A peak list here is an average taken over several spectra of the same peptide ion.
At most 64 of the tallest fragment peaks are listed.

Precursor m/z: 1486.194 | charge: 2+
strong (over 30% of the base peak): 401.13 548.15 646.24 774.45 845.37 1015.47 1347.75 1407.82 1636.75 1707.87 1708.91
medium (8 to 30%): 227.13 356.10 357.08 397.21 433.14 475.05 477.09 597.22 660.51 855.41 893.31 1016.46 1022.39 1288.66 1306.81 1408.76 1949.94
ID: EFSTEDEAIELANDTQYGLAGAVISGDR
Certainty: very likely, 90%
Modifications: none
Bonds covered: 9 of 27
Residues whose order the peaks leave open: E1-I9, E10-L11, N13-D14, Q16-Y17, G18-L19, G21-A22, V23-R28
Fragment matches: 646.24 is y6, 774.45 is y8, 845.37 is y9, 1015.47 is y11, 1016.46 is y11 iso1, 1022.39 is b9, 1288.66 is y13-18, 1306.81 is y13, 1407.82 is y14, 1408.76 is y14 iso1, 1636.75 is y16, 1707.87 is y17, 1708.91 is y17 iso1, 1949.94 is y19

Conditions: Species of origin: Zea mays. Fragmentation | HCD. Expect fragment mass errors of up to 0.5 m/z.